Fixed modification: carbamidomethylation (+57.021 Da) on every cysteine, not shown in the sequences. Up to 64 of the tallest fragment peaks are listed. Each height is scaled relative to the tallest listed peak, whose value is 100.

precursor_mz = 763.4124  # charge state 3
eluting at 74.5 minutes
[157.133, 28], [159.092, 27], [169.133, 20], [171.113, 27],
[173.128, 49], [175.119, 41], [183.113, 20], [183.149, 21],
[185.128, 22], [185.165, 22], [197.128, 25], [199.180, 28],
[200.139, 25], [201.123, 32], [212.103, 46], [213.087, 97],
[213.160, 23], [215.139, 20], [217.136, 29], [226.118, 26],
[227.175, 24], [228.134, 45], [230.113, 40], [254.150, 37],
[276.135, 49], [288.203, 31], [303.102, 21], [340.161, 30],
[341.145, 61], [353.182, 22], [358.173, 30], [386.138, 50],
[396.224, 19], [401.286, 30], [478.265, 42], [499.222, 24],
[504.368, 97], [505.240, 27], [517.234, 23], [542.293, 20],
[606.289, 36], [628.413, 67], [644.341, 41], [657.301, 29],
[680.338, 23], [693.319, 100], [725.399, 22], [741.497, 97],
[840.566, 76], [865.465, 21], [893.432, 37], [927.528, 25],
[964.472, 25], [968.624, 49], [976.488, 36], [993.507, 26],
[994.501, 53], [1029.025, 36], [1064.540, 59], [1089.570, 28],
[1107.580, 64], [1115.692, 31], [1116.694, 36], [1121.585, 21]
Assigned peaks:
m/z 175.119: y1 +R
m/z 288.203: y2 +L
m/z 401.286: y3 +I
m/z 628.413: y5 +NL
m/z 741.497: y6 +L
m/z 840.566: y7 +V
m/z 968.624: y8 +Q
m/z 1115.692: y9 +F
m/z 171.113: b2 +AV
m/z 228.134: b3 +G
m/z 542.293: b6 +SVQ
m/z 865.465: y15-NH3^2
m/z 396.224: b5-H2O
m/z 200.139: a3
m/z 1116.694: y9+i
Match: AVGSVQSTDAEQFQVLNLILR
Confidence: 0.99
Close rivals: none
Formula: C100H166N28O33
Calculated mass: 2287.2172 Da
Mass error: -0.8 ppm
Matched intensity: 26%
From protein: Protein aubergine (aub, O76922)
Location: 200-220
Measured neutral mass: 2287.215 Da

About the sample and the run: This sample is of Drosophila melanogaster origin. Conditions of this sample: material: ovary; genotype: transgenic Zucchini-TurboID; treatment: bait: Zucchini-TurboID; extract: streptavidin-enriched biotinylated peptides. The digesting enzyme was trypsin. Spectra were recorded on Orbitrap Eclipse using HCD fragmentation.